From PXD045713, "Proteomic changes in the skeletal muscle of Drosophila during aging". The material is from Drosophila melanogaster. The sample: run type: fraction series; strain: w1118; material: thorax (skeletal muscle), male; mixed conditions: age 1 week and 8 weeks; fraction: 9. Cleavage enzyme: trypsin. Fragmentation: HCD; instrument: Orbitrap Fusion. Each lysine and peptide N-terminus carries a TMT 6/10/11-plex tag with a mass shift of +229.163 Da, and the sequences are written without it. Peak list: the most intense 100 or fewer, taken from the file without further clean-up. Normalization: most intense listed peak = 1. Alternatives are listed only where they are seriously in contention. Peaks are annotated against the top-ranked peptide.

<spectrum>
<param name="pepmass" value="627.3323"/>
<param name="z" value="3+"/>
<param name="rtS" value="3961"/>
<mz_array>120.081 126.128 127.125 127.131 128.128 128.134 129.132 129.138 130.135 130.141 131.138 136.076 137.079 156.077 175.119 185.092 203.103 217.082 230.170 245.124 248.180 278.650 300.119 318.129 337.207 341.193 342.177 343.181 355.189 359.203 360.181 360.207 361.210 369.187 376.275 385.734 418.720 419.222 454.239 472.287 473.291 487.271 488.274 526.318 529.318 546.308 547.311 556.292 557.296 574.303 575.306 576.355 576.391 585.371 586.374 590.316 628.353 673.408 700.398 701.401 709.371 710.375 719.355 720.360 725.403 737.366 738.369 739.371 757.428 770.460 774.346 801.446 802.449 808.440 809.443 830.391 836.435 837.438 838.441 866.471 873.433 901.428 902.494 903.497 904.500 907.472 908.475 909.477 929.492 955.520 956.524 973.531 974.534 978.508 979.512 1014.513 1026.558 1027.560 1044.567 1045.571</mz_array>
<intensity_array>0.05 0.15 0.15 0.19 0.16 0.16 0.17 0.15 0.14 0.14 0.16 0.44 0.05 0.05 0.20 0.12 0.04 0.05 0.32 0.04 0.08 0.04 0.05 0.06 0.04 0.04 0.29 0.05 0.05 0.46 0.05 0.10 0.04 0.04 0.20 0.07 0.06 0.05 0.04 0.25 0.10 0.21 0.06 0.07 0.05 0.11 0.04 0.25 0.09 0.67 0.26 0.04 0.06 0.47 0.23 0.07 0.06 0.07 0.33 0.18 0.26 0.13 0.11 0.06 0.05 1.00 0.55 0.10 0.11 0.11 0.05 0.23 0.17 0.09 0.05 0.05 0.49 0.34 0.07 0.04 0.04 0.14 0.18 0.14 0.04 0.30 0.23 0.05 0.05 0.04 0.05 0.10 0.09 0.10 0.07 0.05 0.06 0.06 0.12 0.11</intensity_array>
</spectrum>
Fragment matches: 175.119 [y(1) +R] | 359.203 [y(3) +PS] | 472.287 [y(4) +I] | 585.371 [y(5) +I] | 700.398 [y(6) +D] | 801.446 [y(7) +T] | 902.494 [y(8) +T] | 973.531 [y(9) +A] | 1044.567 [y(10) +A] | 487.271 [b(2) +EQ] | 574.303 [b(3) +S] | 737.366 [b(4) +Y] | 836.435 [b(5) +V] | 907.472 [b(6) +A] | 978.508 [b(7) +A] | 245.124 [y(2)-NH3] | 341.193 [y(3)-H2O] | 342.177 [y(3)-NH3] | 955.520 [y(9)-H2O] | 1026.558 [y(10)-H2O] | 556.292 [b(3)-H2O] | 719.355 [b(4)-H2O] | 546.308 [a(3)] | 709.371 [a(4)] | 808.440 [a(5)] | 185.092 [PS internal] | 203.103 [TT internal] | 217.082 [TD internal] | 300.119 [TTD-H2O internal] | 318.129 [TTD internal] | 136.076 [immonium Y] | 230.170 [tag ion] | 126.128 [reporter ion] | 127.125 [reporter ion] | 127.131 [reporter ion] | 128.128 [reporter ion] | 128.134 [reporter ion] | 129.132 [reporter ion] | 129.138 [reporter ion] | 130.135 [reporter ion] | 130.141 [reporter ion] | 131.138 [reporter ion] | 137.079 [immonium Y isotope] | 343.181 [y(3)-NH3 isotope] | 360.207 [y(3) isotope] | 361.210 [y(3) 2nd isotope] | 473.291 [y(4) isotope] | 488.274 [b(2) isotope] | 547.311 [a(3) isotope] | 557.296 [b(3)-H2O isotope] | 575.306 [b(3) isotope] | 586.374 [y(5) isotope] | 701.401 [y(6) isotope] | 710.375 [a(4) isotope] | 720.360 [b(4)-H2O isotope] | 738.369 [b(4) isotope] | 739.371 [b(4) 2nd isotope] | 802.449 [y(7) isotope] | 809.443 [a(5) isotope] | 837.438 [b(5) isotope] | 838.441 [b(5) 2nd isotope] | 903.497 [y(8) isotope] | 904.500 [y(8) 2nd isotope] | 908.475 [b(6) isotope] | 909.477 [b(6) 2nd isotope] | 956.524 [y(9)-H2O isotope] | 974.534 [y(9) isotope] | 979.512 [b(7) isotope] | 1027.560 [y(10)-H2O isotope] | 1045.571 [y(10) isotope]
Ranked matches: {"EQSYVAATTDIIPSR": 0.90}
Modifications: only the fixed ones | Chemical formula: C79[13C]4H135N20[15N]O28 | Theoretical neutral mass: 1878.9890 Da | Error: -7.4 ppm | Matched intensity: 87% | Cleavages seen: 12 of 14 | Neutral mass: 1878.975 Da